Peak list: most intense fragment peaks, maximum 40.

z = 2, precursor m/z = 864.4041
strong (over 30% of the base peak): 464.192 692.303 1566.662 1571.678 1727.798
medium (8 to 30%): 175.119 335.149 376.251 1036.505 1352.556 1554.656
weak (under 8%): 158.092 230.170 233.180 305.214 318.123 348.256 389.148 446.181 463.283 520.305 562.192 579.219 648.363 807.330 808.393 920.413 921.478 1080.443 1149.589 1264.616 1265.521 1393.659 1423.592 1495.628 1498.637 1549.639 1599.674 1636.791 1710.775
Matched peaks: 175.119 [y1 +R], 335.149 [y2 +C[Carbamidomethyl]], 464.192 [y3 +E], 579.219 [y4 +D], 692.303 [y5 +I], 807.330 [y6 +D], 920.413 [y7 +L], 1080.443 [y8 +C[Carbamidomethyl]], 1265.521 [y10 +GQ], 1352.556 [y11 +S], 376.251 [b1 +[TMTpro]-A], 463.283 [b2 +S], 520.305 [b3 +G], 648.363 [b4 +Q], 808.393 [b5 +C[Carbamidomethyl]], 921.478 [b6 +L], 1036.505 [b7 +D], 1149.589 [b8 +I], 1264.616 [b9 +D], 1393.659 [b10 +E], 158.092 [y1-NH3], 318.123 [y2-NH3], 446.181 [y3-H2O], 562.192 [y4-NH3], 348.256 [a1], 1727.798 [precursor], 389.148 [int. C[Carbamidomethyl]LD], 305.214 [cleaved tag]
Peptide call: [TMTpro]-ASGQC[Carbamidomethyl]LDIDEC[Carbamidomethyl]R [very strong]
Modifications: a TMTpro tag on the N-terminus, carbamidomethylation on C5 and carbamidomethylation on C11
Formula: C62[13C]7H115N19[15N]2O26S2
Calculated mass: 1726.7939 Da
Share of listed intensity explained: 67%
Backbone bonds with an ion: 11 of 11
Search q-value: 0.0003
Protein match: Fibulin-5 (FBLN5, A0A9F2R9L4)
Protein positions: 36-47
Organism: Python bivittatus
Order not shown by the fragments: none

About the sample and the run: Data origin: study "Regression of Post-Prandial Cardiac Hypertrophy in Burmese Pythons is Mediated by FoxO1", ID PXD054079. The sample comes from Python bivittatus. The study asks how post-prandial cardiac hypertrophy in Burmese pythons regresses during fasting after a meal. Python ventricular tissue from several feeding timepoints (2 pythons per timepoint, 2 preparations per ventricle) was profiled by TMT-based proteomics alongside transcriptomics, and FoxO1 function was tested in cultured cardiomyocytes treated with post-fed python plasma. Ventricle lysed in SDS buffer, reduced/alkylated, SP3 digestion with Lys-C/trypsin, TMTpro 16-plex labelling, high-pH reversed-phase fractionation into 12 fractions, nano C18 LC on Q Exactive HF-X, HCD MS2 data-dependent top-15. Conditions of this sample: material: heart ventricle tissue; mixed: pooled feeding timepoints (TMT multiplex). Protease used: trypsin. Measurements were performed with Q Exactive HF-X as the instrument. The peak lists were processed by MaxQuant, which moves fragments of known charge to their 1+ m/z.